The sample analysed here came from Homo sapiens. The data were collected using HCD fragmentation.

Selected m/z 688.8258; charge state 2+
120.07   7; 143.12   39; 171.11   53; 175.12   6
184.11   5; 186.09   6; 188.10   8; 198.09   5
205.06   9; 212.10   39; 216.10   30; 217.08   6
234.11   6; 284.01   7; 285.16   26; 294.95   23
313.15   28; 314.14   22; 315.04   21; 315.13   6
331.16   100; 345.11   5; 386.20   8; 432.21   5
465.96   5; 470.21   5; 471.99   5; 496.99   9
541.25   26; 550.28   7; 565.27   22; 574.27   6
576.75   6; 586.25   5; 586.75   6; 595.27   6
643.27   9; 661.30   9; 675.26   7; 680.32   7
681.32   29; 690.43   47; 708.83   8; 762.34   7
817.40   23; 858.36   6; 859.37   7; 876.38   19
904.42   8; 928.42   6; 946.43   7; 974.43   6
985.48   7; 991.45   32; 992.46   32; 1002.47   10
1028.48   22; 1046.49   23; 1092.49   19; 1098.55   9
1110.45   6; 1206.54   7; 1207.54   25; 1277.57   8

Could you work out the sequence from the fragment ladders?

The 2+ precursor ion, m/z 688.8258, has neutral mass 1375.637 Da.

From the C-terminus, the y series, with water plus one proton (19.018) as its origin:
y1 120.07: +101.05 = T
y2 234.11: +114.04 = N
y3 331.16: +97.05 = P
y4 432.21: +101.05 = T
y? 904.42: +472.21 = an unresolved gap
y? 991.45: +87.03 = S
y? 1092.49: +101.04 = T
y? 1206.54: +114.05 = N
y? 1277.57: +71.03 = A
MH+ exceeds the last y ion by 99.07, corresponding to V

b series | from N-terminus | start H+ (1.007):
b2 171.11: +170.10 = a gap that could be A + V, or G + L/I
b3 285.16: +114.05 = N
b4 386.20: +101.04 = T
b? 1046.49: +660.29 = an unresolved gap
Going from the last b ion to the whole peptide (MH+ minus water): 312.14 = an unresolved gap

Result: VANTS(472.21 Da)TPNT, incomplete where a mass is shown.

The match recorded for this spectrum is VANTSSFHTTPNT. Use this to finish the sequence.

Gap 472.21 -> SFHT (472.207)
The whole peptide comes to 1375.637 Da, against 1375.637 measured.

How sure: 0.99
Annotation: y1 120.07, a2 143.12, b2 171.11, internal PN-28 184.11, internal AN 186.09, internal PN 212.10, y2-18 216.10, y2-17 217.08, y2 234.11, b3 285.16, y3-18 313.15, y3-17 314.14, y3 331.16, b4 386.20, y4 432.21, y8 904.42, b9-17 928.42, y9-17 974.43, y9 991.45, y9 isotope 992.46, b10-18 1028.48, b10 1046.49, y10 1092.49, y11 1206.54, y12 1277.57